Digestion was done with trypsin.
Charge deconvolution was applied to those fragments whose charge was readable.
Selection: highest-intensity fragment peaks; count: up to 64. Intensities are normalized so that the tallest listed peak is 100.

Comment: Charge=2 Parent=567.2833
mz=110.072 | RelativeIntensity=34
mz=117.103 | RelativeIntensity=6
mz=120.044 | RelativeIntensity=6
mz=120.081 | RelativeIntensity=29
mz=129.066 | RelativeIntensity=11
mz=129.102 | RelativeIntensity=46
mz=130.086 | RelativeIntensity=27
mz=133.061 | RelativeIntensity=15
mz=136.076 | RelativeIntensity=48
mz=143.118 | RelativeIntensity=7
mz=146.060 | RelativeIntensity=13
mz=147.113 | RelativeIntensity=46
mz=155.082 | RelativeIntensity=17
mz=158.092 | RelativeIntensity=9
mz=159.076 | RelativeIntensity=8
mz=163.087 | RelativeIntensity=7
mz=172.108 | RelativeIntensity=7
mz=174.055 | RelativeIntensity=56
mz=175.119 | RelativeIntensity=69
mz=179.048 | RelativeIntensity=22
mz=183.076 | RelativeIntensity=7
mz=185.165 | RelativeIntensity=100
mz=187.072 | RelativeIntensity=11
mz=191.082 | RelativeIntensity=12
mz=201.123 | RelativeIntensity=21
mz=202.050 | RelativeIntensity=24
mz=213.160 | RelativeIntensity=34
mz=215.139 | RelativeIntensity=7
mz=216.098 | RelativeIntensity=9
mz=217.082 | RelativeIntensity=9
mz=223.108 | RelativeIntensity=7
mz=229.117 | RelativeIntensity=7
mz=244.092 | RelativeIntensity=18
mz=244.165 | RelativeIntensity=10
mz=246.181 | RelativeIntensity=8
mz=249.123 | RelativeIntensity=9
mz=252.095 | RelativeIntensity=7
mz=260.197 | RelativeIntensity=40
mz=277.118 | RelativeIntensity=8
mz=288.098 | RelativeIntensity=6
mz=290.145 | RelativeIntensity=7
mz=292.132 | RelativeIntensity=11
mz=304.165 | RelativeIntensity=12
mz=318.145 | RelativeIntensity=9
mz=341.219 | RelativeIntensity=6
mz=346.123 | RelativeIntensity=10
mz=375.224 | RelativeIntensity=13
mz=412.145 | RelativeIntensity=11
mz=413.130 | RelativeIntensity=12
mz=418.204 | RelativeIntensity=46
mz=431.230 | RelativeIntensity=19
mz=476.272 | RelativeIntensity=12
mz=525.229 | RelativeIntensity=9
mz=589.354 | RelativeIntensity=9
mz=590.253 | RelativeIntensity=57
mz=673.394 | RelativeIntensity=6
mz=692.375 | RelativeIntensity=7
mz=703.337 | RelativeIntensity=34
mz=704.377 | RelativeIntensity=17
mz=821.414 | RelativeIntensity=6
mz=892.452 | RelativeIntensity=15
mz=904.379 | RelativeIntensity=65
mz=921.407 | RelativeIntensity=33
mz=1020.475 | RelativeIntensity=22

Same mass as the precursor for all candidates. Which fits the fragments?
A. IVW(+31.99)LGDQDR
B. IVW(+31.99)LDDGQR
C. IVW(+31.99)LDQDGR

(A)

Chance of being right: 90%
Fragment matches:
m/z 175.119: y1
m/z 290.145: y2
m/z 418.204: y3
m/z 590.253: y5
m/z 703.337: y6
m/z 921.407: y7
m/z 1020.475: y8
m/z 213.160: b2
m/z 431.230: b3
m/z 158.092: y1-NH3
m/z 904.379: y7-NH3
m/z 185.165: a2